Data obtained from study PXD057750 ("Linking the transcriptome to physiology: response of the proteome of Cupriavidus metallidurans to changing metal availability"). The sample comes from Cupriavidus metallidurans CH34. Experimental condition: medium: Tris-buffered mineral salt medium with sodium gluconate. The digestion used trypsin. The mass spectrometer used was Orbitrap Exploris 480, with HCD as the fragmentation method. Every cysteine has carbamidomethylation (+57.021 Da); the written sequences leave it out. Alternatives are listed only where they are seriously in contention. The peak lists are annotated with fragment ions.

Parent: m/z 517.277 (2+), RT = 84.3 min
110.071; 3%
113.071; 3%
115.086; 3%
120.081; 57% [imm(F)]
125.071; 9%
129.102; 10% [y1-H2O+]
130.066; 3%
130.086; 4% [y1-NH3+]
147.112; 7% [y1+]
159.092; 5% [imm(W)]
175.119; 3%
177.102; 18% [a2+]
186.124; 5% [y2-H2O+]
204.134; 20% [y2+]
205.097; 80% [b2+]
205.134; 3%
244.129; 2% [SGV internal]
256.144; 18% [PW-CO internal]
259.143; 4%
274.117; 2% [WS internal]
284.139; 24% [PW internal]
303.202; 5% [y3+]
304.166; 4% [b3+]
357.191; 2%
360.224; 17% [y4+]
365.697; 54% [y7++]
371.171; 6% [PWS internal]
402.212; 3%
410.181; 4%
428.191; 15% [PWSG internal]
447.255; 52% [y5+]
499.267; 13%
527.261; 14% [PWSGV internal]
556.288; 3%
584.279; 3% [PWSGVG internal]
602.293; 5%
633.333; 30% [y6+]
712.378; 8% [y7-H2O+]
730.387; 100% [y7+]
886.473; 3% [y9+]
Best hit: FGVPWSGVGK [0.99]
Protein's organism: Cupriavidus metallidurans
Order not fixed by the main ion series: none